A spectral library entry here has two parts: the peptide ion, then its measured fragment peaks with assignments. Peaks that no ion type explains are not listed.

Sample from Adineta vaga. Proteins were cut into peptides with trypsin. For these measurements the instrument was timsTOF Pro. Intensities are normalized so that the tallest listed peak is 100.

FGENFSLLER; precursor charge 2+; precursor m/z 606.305
	304.1618,6 <y(2)>
	334.1389,9 <b(3)>
	417.2444,27 <y(3)>
	448.1826,10 <b(4)>
	530.3311,29 <y(4)>
	567.2518,7 <a(5)>
	595.2510,13 <b(5)>
	617.3605,100 <y(5)>
	665.2524,7 <b(6)-NH3>
	764.4299,60 <y(6)>
	861.4490,10 <y(7)-NH3>
	878.4691,52 <y(7)>
	990.4927,5 <y(8)-NH3>
	1007.5101,30 <y(8)>
	1064.5405,56 <y(9)>
Assignment confidence: 0.99